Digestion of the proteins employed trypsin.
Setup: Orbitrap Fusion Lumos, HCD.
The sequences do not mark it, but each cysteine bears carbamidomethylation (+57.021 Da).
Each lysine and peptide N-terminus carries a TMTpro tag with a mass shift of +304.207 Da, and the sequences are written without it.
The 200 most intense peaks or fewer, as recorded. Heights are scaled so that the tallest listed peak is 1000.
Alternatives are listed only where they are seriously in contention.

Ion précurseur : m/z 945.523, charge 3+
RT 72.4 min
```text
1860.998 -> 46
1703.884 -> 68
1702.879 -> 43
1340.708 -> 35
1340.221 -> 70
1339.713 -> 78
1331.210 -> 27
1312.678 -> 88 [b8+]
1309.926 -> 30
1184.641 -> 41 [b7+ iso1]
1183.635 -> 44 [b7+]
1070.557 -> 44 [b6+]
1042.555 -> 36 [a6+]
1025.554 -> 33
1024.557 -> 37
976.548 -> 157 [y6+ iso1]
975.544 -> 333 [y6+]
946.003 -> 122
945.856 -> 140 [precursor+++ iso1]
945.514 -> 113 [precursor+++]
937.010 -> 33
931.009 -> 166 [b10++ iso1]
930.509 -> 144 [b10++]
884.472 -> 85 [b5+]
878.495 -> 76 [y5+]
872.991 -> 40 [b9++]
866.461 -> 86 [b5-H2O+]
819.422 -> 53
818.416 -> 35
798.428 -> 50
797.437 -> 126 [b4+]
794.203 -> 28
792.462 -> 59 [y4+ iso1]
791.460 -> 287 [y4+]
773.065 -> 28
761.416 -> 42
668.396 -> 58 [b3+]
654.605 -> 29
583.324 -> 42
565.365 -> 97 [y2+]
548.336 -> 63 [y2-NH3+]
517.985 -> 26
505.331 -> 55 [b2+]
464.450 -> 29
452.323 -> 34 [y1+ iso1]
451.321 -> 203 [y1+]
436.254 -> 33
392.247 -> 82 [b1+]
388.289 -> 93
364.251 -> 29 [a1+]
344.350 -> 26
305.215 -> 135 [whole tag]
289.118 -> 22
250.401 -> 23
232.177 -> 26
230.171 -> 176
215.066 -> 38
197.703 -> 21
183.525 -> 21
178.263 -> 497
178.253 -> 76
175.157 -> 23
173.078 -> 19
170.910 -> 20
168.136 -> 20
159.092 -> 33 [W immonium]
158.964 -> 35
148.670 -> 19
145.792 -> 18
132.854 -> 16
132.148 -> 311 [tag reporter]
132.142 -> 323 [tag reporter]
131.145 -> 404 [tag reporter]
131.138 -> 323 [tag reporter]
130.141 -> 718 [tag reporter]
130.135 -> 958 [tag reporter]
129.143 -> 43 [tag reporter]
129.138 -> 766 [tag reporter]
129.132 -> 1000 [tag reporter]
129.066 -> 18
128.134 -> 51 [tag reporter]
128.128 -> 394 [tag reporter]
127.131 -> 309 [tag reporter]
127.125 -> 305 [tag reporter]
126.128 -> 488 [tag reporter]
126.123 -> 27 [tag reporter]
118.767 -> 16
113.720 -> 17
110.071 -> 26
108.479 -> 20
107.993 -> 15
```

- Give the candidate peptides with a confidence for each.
  - SLYESWLEKDPSPENK | 0.99

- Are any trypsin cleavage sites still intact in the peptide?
  1: after K9.

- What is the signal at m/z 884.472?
  That peak, m/z 884.472, is b5+: the first 5 residues (SLYES), charge 1+.